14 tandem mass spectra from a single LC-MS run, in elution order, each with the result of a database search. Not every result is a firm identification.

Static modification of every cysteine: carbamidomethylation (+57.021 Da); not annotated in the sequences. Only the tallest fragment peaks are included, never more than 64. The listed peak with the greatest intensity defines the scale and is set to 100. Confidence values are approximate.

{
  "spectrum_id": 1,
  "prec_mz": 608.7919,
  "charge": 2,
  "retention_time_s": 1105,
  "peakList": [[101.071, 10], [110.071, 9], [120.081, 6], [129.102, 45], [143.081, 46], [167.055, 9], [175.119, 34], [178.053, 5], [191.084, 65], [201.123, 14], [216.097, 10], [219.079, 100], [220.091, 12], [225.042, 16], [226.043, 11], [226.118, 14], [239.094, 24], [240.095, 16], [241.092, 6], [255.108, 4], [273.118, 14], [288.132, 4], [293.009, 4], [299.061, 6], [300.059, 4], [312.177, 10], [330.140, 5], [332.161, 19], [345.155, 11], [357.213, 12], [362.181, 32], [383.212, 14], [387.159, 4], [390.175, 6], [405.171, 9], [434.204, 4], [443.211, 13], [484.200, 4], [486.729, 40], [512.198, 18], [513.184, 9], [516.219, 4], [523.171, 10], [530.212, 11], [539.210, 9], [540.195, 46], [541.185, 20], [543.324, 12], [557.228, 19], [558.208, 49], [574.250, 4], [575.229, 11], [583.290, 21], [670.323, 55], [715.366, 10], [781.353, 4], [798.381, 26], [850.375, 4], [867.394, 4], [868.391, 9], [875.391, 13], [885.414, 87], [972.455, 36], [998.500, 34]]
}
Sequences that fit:
- SMLSQSAEAHR	very strong
Chemical formula: C48H81N17O18S
Annotation:
mz,ion
101.07,imm. Q
110.07,imm. H
175.12,y1
191.08,a2
201.12,int LS
216.10,int SQ
219.08,b2
312.18,y2
332.16,b3
383.21,y3
434.20,y8-H2O²⁺
443.21,y8²⁺
583.29,y5
670.32,y6
781.35,y7-NH3
798.38,y7
867.39,y8-H2O
868.39,y8-NH3
885.41,y8
998.50,y9

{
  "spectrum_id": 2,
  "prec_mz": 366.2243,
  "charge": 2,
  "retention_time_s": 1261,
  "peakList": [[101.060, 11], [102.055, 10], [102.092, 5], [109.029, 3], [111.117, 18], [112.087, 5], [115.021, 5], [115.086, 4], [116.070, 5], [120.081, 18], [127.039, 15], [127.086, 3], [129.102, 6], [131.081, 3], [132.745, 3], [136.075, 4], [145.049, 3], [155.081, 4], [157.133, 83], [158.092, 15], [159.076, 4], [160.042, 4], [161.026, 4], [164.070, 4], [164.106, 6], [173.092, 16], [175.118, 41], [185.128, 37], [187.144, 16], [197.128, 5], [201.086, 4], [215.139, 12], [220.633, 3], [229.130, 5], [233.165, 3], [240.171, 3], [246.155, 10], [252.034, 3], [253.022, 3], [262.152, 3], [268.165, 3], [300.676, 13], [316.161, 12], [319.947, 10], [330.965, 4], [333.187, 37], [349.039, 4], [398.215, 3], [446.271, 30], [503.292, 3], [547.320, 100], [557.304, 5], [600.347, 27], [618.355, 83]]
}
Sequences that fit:
- IATLSAR	very strong
Chemical formula: C31H58N10O10
Annotation:
mz,ion
112.09,imm. R-NH3
131.08,int SA-CO
155.08,int AT-H2O
157.13,a2
158.09,y1-NH3
159.08,int SA
173.09,int AT
175.12,y1
185.13,b2
187.14,int TL-CO
197.13,int TL-H2O
215.14,int TL
229.13,y2-NH3
246.16,y2
268.17,b3-H2O
300.68,y6-H2O²⁺
316.16,y3-NH3
333.19,y3
446.27,y4
547.32,y5
600.35,y6-H2O
618.36,y6

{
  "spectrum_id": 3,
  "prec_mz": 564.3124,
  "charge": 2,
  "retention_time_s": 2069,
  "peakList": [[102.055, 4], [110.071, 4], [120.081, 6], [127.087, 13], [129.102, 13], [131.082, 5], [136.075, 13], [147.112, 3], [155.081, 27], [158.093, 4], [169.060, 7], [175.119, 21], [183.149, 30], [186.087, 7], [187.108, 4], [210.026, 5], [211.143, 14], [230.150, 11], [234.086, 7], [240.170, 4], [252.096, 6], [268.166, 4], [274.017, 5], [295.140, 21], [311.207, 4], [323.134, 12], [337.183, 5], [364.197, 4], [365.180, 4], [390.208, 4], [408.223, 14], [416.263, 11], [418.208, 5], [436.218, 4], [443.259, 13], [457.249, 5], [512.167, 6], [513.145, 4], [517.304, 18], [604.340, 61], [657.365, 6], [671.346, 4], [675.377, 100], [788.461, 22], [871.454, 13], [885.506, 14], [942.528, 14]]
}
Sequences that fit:
- ANGPIASTGLAR	very strong
Chemical formula: C47H82N16O16
Annotation:
mz,ion
127.09,int GP-CO
155.08,int GP
158.09,a2
169.06,b2-NH3
175.12,y1
183.15,int PI-CO
186.09,b2
211.14,int PI
268.17,int GPI
323.13,b4-NH3
416.26,y4
436.22,b5-NH3
443.26,y9²⁺
517.30,y5
604.34,y6
657.37,y7-H2O
675.38,y7
788.46,y8
885.51,y9
942.53,y10

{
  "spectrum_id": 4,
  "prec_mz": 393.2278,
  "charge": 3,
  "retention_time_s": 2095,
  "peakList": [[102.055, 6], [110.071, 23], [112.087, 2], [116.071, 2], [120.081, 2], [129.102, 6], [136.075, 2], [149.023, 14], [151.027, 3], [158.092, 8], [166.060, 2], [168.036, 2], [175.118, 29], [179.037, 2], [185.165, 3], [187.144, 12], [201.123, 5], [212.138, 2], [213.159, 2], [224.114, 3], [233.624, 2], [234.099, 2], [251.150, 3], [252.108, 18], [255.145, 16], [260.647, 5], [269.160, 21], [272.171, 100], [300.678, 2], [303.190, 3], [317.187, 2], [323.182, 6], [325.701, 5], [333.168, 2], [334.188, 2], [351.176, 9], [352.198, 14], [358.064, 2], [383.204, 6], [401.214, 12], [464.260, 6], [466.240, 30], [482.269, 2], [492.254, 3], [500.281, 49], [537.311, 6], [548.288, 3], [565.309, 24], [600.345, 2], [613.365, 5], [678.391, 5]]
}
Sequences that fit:
- TIHNVLVEPR	very strong
Chemical formula: C52H88N16O15
Annotation:
mz,ion
102.06,imm. E
110.07,imm. H
112.09,imm. R-NH3
158.09,y1-NH3
175.12,y1
185.17,int VL-CO
187.14,a2
213.16,int VL
224.11,int HN-CO
233.62,b4²⁺
251.15,int IH
252.11,int HN
255.15,y2-NH3
272.17,y2
334.19,b3-H2O
351.18,int HNV
352.20,b3
383.20,y3-H2O
401.21,y3
464.26,int IHNV
466.24,b4
482.27,y8²⁺
500.28,y4
537.31,a5
548.29,b5-NH3
565.31,b5
613.37,y5
678.39,b6

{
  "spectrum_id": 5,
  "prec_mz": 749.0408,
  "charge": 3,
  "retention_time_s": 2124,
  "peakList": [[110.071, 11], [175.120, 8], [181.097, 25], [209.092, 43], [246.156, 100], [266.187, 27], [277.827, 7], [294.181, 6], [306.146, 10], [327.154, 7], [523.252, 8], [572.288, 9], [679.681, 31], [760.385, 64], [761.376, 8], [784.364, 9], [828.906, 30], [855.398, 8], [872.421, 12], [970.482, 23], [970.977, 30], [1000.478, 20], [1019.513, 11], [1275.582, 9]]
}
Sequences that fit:
- [Gln->pyro-Glu]-QPPPVSHPEGRPTNPPAAADAR	strong
Chemical formula: C97H149N31O31
Annotation:
mz,ion
110.07,imm. H
175.12,y1
181.10,y3²⁺
209.09,b2
246.16,y2
294.18,int PPV
306.15,b3
523.25,int PPAAAD
679.68,y20³⁺
760.39,y15²⁺
828.91,y16²⁺
872.42,y17²⁺
970.48,y19²⁺
970.98,y19²⁺ isotope
1000.48,b20²⁺

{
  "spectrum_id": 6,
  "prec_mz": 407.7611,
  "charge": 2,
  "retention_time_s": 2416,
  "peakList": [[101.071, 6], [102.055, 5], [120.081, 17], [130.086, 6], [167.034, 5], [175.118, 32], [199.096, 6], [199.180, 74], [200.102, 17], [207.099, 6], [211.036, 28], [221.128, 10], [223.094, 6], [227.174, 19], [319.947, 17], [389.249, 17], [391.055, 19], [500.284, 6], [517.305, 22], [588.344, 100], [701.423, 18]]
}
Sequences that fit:
- LLAQLTR	very strong
Chemical formula: C36H67N11O10
Annotation:
mz,ion
101.07,imm. Q
175.12,y1
199.18,a2
200.10,int AQ
227.17,b2
389.25,y3
500.28,y4-NH3
517.31,y4
588.34,y5
701.42,y6

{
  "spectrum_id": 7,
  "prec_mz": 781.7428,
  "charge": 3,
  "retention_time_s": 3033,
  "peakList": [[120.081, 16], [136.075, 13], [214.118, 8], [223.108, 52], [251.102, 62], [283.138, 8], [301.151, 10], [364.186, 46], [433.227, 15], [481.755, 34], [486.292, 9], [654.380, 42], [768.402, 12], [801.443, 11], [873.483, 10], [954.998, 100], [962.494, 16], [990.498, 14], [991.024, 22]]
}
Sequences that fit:
- SYLAPPTRPAPTEPPPSPSPQR	strong
Chemical formula: C105H163N29O32
Annotation:
mz,ion
136.08,imm. Y
223.11,a2
251.10,b2
364.19,b3
433.23,y8²⁺
481.76,y9²⁺
768.40,y7
955.00,y18²⁺
962.49,y9

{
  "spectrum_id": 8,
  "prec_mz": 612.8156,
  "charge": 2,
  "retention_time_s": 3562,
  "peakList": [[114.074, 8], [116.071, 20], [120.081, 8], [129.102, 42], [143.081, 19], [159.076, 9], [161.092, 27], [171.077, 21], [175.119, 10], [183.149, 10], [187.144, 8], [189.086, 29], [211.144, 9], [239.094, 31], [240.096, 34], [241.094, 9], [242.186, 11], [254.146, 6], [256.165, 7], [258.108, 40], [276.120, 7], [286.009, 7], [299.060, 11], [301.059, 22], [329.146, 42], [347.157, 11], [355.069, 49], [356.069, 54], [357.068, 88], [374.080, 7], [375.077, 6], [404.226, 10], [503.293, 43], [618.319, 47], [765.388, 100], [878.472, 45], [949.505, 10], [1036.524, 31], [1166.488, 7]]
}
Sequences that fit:
- STSALFDVSAAR	very strong
Chemical formula: C52H85N15O19
Annotation:
mz,ion
120.08,imm. F
143.08,int AA
159.08,int SA
161.09,a2
171.08,b2-H2O
175.12,y1
189.09,b2
258.11,b3-H2O
276.12,b3
329.15,b4-H2O
347.16,b4
404.23,y4
503.29,y5
618.32,y6
765.39,y7
878.47,y8
949.51,y9

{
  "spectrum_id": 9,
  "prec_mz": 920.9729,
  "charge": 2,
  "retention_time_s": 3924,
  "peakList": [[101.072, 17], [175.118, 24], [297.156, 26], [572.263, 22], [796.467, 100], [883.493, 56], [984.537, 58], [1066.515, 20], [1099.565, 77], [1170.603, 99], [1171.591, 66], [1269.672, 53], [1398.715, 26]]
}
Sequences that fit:
- GGSLQEVADTSPSPVGAIR	strong
Chemical formula: C77H129N23O29
Annotation:
mz,ion
101.07,imm. Q
175.12,y1
297.16,b4-H2O
572.26,b6
796.47,y8
883.49,y9
984.54,y10
1099.57,y11
1170.60,y12
1269.67,y13
1398.72,y14

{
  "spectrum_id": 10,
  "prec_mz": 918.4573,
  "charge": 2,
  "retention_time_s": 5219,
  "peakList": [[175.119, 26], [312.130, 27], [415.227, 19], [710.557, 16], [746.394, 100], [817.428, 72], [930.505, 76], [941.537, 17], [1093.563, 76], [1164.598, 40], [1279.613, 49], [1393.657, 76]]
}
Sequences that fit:
- AGGGSINDAYLAGLCGALR	strong
Chemical formula: C77H126N24O26S
Annotation:
mz,ion
175.12,y1
312.13,b5-H2O
746.39,y7
817.43,y8
930.51,y9
1093.56,y10
1164.60,y11
1279.61,y12
1393.66,y13

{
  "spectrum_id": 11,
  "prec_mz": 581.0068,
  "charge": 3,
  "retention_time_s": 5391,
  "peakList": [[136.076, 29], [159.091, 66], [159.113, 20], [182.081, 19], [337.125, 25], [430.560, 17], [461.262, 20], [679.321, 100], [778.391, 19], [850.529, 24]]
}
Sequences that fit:
- KILGIPDLLVSGTCVR	weak
Annotation:
mz,ion
679.32,y6
778.39,y7
850.53,b8

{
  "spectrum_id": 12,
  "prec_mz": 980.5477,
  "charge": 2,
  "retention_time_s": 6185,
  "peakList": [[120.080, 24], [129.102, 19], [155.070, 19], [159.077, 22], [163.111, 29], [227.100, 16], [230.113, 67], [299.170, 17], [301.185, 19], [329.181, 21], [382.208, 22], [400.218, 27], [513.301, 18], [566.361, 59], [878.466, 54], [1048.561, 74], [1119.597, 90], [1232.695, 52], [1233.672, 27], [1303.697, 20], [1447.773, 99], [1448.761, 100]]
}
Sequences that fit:
- TGAVALGSAIAGIGYAALVER	strong
Chemical formula: C87H146N24O27
Annotation:
mz,ion
159.08,b2
230.11,b3
299.17,int GAVA
301.19,a4
329.18,b4
382.21,b5-H2O
400.22,b5
513.30,b6
878.47,y8
1048.56,y10
1119.60,y11
1232.70,y12
1447.77,y15

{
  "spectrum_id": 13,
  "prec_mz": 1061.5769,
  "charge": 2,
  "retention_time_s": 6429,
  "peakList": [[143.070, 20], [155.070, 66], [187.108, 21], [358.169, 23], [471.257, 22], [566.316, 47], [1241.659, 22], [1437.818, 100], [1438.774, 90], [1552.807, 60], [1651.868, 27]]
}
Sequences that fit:
- SVGNIVDPVALAEALGVDQVR	strong
Chemical formula: C92H156N26O31
Annotation:
mz,ion
187.11,b2
358.17,b4
471.26,b5
1437.82,y14
1552.81,y15

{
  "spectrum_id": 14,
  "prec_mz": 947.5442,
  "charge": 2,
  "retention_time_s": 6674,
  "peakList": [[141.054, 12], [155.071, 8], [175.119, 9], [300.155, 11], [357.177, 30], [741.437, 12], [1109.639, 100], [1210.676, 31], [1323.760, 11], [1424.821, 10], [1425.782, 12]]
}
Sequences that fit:
- DALGLTLTPSLAPWVALR	strong
Chemical formula: C88H144N22O24
Annotation:
mz,ion
175.12,y1
300.16,b3
357.18,b4
741.44,y6
1109.64,y10
1210.68,y11
1323.76,y12
1424.82,y13

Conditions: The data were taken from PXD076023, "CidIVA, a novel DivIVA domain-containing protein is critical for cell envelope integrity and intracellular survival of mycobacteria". Recorded for this sample: organism: Mycobacterium smegmatis; material: cell lysate immunoprecipitate; treatment: anti-FLAG pull-down; time: 12 h growth. Proteins were proteolysed with trypsin. Recorded with HCD fragmentation (instrument: orbitrap).